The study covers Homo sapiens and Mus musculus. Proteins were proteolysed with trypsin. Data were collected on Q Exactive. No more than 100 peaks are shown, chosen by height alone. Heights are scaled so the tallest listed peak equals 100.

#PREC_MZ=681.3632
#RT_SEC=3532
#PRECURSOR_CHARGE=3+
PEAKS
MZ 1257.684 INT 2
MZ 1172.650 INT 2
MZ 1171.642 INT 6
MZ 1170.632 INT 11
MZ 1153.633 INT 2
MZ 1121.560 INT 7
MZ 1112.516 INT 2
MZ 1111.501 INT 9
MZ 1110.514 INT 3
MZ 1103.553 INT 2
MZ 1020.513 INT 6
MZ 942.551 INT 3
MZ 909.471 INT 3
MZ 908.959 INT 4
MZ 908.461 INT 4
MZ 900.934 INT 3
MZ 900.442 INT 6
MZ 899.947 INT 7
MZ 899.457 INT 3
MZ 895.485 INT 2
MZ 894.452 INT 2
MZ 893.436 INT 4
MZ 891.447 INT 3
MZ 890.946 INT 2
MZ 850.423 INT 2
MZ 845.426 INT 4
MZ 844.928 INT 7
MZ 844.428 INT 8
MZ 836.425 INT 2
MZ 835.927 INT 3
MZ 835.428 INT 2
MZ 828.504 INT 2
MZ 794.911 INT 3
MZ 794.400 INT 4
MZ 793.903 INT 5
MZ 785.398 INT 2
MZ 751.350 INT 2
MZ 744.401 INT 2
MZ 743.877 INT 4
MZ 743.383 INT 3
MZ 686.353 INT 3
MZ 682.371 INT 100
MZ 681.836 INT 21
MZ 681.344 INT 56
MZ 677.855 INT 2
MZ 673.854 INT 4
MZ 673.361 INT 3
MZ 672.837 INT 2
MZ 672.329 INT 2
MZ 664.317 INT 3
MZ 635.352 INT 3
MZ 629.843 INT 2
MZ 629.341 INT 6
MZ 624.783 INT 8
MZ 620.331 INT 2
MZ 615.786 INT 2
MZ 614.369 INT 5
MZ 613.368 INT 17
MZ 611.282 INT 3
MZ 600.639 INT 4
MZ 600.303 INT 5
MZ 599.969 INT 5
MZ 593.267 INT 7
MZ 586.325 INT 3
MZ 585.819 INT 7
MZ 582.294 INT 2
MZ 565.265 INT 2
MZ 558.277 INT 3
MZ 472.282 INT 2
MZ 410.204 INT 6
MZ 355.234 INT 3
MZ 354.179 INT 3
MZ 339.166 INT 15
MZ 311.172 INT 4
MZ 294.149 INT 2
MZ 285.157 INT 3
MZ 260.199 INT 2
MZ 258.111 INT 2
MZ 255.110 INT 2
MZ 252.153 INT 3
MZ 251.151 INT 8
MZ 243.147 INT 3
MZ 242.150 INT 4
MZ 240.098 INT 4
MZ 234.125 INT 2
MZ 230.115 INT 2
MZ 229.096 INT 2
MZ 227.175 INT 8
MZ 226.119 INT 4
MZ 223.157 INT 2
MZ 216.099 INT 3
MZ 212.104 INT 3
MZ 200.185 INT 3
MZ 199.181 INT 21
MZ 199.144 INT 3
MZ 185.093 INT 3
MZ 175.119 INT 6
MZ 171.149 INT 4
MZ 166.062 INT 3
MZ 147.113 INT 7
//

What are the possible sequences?
LLQTTNNSPMNSKPQQIK - 99%

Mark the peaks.
147.11 y1, 199.18 a2, 200.19 a2 13C, 227.18 b2, 260.20 y2, 354.18 internal PQQ, 355.23 b3, 585.82 y10++, 586.33 y10++ 13C, 613.37 y5, 614.37 y5 13C, 620.33 y11-H2O++, 629.34 y11++, 629.84 y11++ 13C, 677.86 y12-NH3++, 686.35 y12++, 743.38 y13++, 743.88 y13++ 13C, 785.40 y14-NH3++, 793.90 y14++, 794.40 y14++ 13C, 828.50 y7, 835.43 y15-H2O++, 835.93 y15-NH3++, 836.43 y15-NH3++ 13C, 844.43 y15++, 844.93 y15++ 13C, 845.43 y15++ 13C2, 899.46 y16-H2O++, 899.95 y16-NH3++, 900.44 y16-NH3++ 13C, 908.46 y16++, 908.96 y16++ 13C, 942.55 y8, 1170.63 y10, 1171.64 y10 13C, 1172.65 y10 13C2, 1257.68 y11